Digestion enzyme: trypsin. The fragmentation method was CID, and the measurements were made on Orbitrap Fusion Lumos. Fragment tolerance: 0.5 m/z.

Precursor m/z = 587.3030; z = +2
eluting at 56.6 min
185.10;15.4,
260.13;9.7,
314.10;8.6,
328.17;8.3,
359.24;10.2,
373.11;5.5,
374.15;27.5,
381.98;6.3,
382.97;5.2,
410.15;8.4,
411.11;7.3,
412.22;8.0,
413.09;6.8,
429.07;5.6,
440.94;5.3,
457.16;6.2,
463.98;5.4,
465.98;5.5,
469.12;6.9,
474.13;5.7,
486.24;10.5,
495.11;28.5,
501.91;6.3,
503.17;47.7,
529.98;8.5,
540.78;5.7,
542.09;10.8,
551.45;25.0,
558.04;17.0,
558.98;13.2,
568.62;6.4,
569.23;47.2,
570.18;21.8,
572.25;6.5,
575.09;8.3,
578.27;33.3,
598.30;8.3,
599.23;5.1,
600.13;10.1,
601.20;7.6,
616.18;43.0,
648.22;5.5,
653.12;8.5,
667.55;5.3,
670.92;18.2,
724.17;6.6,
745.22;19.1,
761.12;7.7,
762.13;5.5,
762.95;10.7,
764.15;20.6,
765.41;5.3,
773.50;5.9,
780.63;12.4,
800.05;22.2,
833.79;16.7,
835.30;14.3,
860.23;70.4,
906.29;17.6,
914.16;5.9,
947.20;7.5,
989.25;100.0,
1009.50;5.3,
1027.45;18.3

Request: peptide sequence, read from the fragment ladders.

At charge 2+, a precursor m/z of 587.3030 gives a neutral mass of 1172.591 Da.

The y series is read from the C-terminus and starts from water plus a proton (19.018):
y2 260.13: +241.11 = maybe K/Q + L/I; order not shown
y3 374.15: +114.02 = N
y4 503.17: +129.02 = E
y5 616.18: +113.01 = L/I
y6 745.22: +129.04 = E
y7 860.23: +115.01 = D
y8 989.25: +129.02 = E
Final y -> MH+: 184.35 = maybe A + L/I, or P + S; order not shown

b series, read from the N-terminus, beginning at a proton (1.007):
b2 185.10: +184.09 = maybe A + L/I, or P + S; order not shown
b3 314.10: +129.00 = E
b4 429.07: +114.97 = D
b5 558.04: +128.97 = E
b7 800.05: +242.01 = maybe E + L/I, or K/Q + N; order not shown
b8 914.16: +114.11 = N
b9 1027.45: +113.29 = L/I
Whole peptide (MH+, less water) minus the last b ion: 128.14 = K/Q

The steps fix <gap 184.09>EDELENL(K/Q), where a mass stands for residues that they leave open. Leu and Ile weigh the same, so both are written L.

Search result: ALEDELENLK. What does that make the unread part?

Gap 184.09 -> AL (184.121)
The whole peptide comes to 1172.592 Da, against 1172.591 measured.

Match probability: 0.99
Fragment assignments:
y8	989.25
y7	860.23
y4	503.17
y5	616.18
parent-18^2	578.27
y8^2	495.11
y3	374.15
b7	800.05
y6	745.22
b9	1027.45
b5	558.04
b2	185.10
y2	260.13
b3	314.10
b6-18	653.12
b8	914.16
b4	429.07
y6^2	373.11
b9-18	1009.50